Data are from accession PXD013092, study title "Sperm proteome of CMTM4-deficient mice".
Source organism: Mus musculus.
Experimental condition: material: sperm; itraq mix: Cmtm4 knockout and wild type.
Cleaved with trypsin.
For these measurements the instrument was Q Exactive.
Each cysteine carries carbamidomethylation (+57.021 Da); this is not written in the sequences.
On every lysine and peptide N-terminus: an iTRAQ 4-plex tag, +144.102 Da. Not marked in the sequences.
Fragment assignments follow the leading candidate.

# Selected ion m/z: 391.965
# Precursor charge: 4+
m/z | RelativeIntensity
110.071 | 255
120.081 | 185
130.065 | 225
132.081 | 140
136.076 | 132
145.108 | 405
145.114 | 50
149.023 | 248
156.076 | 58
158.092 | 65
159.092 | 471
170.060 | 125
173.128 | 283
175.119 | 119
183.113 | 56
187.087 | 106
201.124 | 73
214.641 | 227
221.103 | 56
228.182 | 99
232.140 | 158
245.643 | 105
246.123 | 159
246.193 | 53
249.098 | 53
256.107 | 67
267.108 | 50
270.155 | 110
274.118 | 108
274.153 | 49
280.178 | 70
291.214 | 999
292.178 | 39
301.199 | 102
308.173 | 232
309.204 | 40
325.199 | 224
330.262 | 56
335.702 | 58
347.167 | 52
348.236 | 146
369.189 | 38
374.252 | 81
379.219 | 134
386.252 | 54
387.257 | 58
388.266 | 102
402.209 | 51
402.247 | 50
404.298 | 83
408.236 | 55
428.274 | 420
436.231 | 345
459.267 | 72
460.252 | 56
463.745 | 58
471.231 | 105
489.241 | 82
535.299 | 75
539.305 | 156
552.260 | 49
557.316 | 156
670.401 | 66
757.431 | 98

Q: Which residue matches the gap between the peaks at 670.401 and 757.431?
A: The gap comes to 87.030. The residue that fits is serine (S), residue mass 87.032.

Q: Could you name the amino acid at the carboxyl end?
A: The residue is lysine (K).

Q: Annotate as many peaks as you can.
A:
291.214,y1 +K
428.274,y2 +H
214.641,y2++
557.316,y3 +E
670.401,y4 +L
335.702,y4++
757.431,y5 +S
379.219,y5++
308.173,b1 +Y
436.231,b2 +Q
535.299,b3 +V
539.305,y3-H2O
270.155,y3-H2O++
463.745,y6-NH3++
280.178,a1
408.236,a2
173.128,internal SL-CO
183.113,internal SL-H2O
201.124,internal SL
246.123,internal SW-CO
249.098,internal EH-H2O
256.107,internal SW-H2O
267.108,internal EH
274.118,internal SW
110.071,imm. H
136.076,imm. Y
159.092,imm. W
145.108,whole tag

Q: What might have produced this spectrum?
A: YQVSWSLEHK, confident, 99%